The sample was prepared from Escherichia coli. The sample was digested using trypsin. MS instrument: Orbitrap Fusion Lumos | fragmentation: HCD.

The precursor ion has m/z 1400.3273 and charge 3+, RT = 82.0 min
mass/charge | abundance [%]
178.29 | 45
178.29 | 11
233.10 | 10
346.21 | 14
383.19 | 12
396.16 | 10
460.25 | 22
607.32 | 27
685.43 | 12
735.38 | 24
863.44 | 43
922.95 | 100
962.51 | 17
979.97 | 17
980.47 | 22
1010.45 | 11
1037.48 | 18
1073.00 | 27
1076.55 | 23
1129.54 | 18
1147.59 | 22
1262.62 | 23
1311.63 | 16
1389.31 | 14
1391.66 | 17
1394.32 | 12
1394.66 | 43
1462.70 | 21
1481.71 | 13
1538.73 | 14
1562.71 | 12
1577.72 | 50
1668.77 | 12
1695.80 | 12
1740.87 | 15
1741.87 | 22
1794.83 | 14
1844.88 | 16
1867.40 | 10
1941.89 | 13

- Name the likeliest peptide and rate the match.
  TMYATLEEAIDAAREEFLADNPGIDAEDANVQQFNAQK 99%

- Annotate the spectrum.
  [(233.10, "b2"), (346.21, "y3"), (383.19, "int(PGID)"), (396.16, "b3"), (460.25, "y4"), (607.32, "y5"), (735.38, "y6"), (863.44, "y7"), (922.95, "y17²⁺"), (962.51, "y8"), (979.97, "y18²⁺"), (980.47, "y18²⁺ 13C"), (1010.45, "b9"), (1037.48, "y19²⁺"), (1073.00, "y20²⁺"), (1076.55, "y9"), (1129.54, "y21²⁺"), (1147.59, "y10"), (1262.62, "y11"), (1311.63, "b24²⁺"), (1391.66, "y12"), (1394.32, "prec-H2O³⁺"), (1394.66, "prec-NH3³⁺"), (1462.70, "y13"), (1538.73, "y28²⁺"), (1577.72, "y14"), (1668.77, "b31²⁺"), (1794.83, "b16"), (1844.88, "y17"), (1941.89, "b17")]

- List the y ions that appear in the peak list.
  y3, y4, y5, y6, y7, y8, y9, y10, y11, y12, y13, y14, y17, y18, y19, y20, y21 and y28.

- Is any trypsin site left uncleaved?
  Yes, 1: after R14.